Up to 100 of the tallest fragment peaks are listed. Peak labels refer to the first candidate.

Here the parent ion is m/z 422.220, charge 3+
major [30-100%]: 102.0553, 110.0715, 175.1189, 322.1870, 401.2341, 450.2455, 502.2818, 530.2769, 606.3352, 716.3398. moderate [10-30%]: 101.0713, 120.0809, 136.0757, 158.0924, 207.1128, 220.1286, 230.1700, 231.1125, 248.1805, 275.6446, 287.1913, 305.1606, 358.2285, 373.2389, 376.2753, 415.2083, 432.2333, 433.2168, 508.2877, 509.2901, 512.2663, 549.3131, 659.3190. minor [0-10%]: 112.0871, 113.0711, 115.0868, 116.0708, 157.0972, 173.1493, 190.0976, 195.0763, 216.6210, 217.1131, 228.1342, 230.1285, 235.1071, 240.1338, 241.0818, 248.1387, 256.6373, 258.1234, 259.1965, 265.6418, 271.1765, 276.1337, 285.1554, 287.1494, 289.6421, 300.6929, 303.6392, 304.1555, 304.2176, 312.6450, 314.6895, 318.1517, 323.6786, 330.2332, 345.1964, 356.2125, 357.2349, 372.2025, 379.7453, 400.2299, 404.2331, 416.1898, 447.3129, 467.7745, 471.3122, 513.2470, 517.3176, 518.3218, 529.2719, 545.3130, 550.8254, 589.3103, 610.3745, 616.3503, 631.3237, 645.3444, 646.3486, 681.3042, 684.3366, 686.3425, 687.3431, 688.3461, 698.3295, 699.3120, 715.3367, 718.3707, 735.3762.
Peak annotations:
175.1189 → y1 +R
322.1870 → y2 +F
450.2455 → y3 +Q
549.3131 → y4 +V
606.3352 → y5 +G
735.3762 → y6 +E
287.1913 → b1 +(tmt)-G
401.2341 → b2 +N
530.2769 → b3 +E
659.3190 → b4 +E
716.3398 → b5 +G
158.0924 → y1-NH3
305.1606 → y2-NH3
432.2333 → y3-H2O
433.2168 → y3-NH3
217.1131 → y3-NH3^2
589.3103 → y5-NH3
512.2663 → b3-H2O
513.2470 → b3-NH3
698.3295 → b5-H2O
699.3120 → b5-NH3
259.1965 → a1
373.2389 → a2
502.2818 → a3
631.3237 → a4
688.3461 → a5
157.0972 → int(GV)
228.1342 → int(VQ)
248.1387 → int(QF-CO)
276.1337 → int(QF)
285.1554 → int(GVQ)
101.0713 → immonium Q
102.0553 → immonium E
112.0871 → immonium R-NH3
120.0809 → immonium F
230.1700 → tag ion
Best hit: (tmt)-GNEEGVQFR
Certainty: high
Modifications: a TMT 6/10/11-plex tag on the N-terminus
Molecular formula: C51[13C]4H86N15[15N]O18
Intensity explained: 68%
Cleavages seen: 8 of 8
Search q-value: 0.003
Source protein: Cryptocyanin (A0A0A6ZD98)
Location: 593-601

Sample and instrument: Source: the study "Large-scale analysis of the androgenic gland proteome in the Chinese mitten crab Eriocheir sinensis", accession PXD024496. Sample from Eriocheir sinensis. The sample: material: androgenic gland. Proteolysis was carried out with trypsin. The instrument was Q Exactive HF, and the fragmentation method was HCD.